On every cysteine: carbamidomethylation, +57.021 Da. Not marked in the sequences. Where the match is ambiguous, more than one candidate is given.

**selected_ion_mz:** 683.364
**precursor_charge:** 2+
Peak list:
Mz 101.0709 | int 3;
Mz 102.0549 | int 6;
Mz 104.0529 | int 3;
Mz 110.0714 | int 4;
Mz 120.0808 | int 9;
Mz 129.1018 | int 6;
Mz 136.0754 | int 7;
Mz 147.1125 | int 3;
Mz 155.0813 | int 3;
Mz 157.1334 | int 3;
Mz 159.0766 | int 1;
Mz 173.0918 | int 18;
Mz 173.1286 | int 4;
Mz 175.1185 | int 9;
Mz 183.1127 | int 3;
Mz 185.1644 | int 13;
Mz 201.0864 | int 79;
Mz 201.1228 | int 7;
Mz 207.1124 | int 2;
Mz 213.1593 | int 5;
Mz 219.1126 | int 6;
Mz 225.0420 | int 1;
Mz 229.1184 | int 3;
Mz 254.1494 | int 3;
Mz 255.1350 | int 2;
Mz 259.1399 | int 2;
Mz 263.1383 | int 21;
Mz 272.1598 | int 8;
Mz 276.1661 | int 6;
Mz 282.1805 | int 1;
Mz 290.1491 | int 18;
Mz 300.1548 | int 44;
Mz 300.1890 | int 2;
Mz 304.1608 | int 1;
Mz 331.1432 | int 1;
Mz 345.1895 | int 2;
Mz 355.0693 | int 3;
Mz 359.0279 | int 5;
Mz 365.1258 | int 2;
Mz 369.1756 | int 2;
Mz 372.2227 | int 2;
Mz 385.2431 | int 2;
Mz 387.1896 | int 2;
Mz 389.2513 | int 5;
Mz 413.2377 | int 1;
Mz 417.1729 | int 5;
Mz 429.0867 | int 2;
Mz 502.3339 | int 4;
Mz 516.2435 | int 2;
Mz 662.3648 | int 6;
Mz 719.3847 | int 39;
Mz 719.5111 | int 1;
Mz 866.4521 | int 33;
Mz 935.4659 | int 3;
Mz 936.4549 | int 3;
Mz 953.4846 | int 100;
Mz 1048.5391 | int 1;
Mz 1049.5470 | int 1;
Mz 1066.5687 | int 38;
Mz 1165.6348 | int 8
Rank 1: AEVISFGCIITR
Assignment confidence: confident
Mods: only the fixed ones
Molecular formula: C60H100N16O18S
Theoretical neutral mass: 1364.7122 Da
Bond coverage: 10 of 11
Peaks accounted for: y1 (175.1185), y2 (276.1661), y3 (389.2513), y4 (502.3339), y5 (662.3648), y6 (719.3847), y7 (866.4521), y8 (953.4846), y9 (1066.5687), y10 (1165.6348), b2 (201.0864), b3 (300.1548), b4 (413.2377), y2-17 (259.1399), y3-17 (372.2227), y8-18 (935.4659), y8-17 (936.4549), y9-17 (1049.5470), a2 (173.0918), a3 (272.1598), a4 (385.2431), IS-28 internal (173.1286), IS-18 internal (183.1127), VI-28 internal (185.1644), IS internal (201.1228), VI internal (213.1593), EV internal (229.1184), VIS-18 internal (282.1805), VIS internal (300.1890), GCI internal (331.1432), FGC internal (365.1258), imm(E) (102.0549), imm(F) (120.0808)

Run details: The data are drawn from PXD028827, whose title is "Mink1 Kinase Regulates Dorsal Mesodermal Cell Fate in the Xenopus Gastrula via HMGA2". organism=Xenopus tropicalis. Uninjected control and mink1 CRISPR (crispant) embryos were collected at gastrula stages 10, 11.5 and 12 (stage 12 crispants split into phenotypic and normal-looking embryos) for proteomics to find mink1 targets, each sample analysed as an enriched fraction and its flow-through. Sample conditions: material: whole embryo lysate, soluble fraction; genotype: mink1 crispant; treatment: Cas9 with mink1 sgRNA injection; time: stage 10. Run on LTQ Orbitrap Elite.